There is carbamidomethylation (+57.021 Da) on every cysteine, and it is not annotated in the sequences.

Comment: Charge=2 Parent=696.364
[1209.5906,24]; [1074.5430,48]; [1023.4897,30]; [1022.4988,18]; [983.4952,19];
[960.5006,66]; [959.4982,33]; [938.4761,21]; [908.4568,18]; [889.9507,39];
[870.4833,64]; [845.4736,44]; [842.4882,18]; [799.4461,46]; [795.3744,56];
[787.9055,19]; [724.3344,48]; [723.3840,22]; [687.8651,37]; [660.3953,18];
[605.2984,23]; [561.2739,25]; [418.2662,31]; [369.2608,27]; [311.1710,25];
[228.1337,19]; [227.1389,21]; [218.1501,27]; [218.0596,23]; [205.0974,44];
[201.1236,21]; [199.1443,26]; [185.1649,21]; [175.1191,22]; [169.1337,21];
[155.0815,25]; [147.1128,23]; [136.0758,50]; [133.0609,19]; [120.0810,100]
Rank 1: FGLNDGQELSLAK - secure
Modified residues: none
Matched intensity: 33%
Cleavages seen: 8 of 12
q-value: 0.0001
Protein match: RNA polymerase sigma factor (rpoD, Q55525)
Order taken from the database: F1-G2, G6-Q7, E8-L9, S10-L11
Annotation:
[1209.5906,24] = ?; [1074.5430,48] = y10; [1023.4897,30] = ?; [1022.4988,18] = ?; [983.4952,19] = ?;
[960.5006,66] = y9; [959.4982,33] = ?; [938.4761,21] = ?; [908.4568,18] = ?; [889.9507,39] = ?;
[870.4833,64] = ?; [845.4736,44] = y8; [842.4882,18] = ?; [799.4461,46] = ?; [795.3744,56] = ?;
[787.9055,19] = ?; [724.3344,48] = ?; [723.3840,22] = ?; [687.8651,37] = ?; [660.3953,18] = y6;
[605.2984,23] = ?; [561.2739,25] = ?; [418.2662,31] = y4; [369.2608,27] = ?; [311.1710,25] = ?;
[228.1337,19] = ?; [227.1389,21] = ?; [218.1501,27] = y2; [218.0596,23] = ?; [205.0974,44] = b2;
[201.1236,21] = y2-NH3; [199.1443,26] = ?; [185.1649,21] = ?; [175.1191,22] = ?; [169.1337,21] = ?;
[155.0815,25] = ?; [147.1128,23] = y1; [136.0758,50] = ?; [133.0609,19] = ?; [120.0810,100] = immonium F

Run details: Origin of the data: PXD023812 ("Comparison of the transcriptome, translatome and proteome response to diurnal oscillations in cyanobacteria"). The sample under study is from Synechocystis sp. PCC 6803 substr. GT-I. Experimental condition: strain: PCC 6803 substrain GT-I; material: cells; medium: BG-11; setting: turbidostat photobioreactor, artificial day-night light regime, 7% CO2. The proteins underwent trypsin digestion. MS instrument: Q Exactive HF | fragmentation: HCD.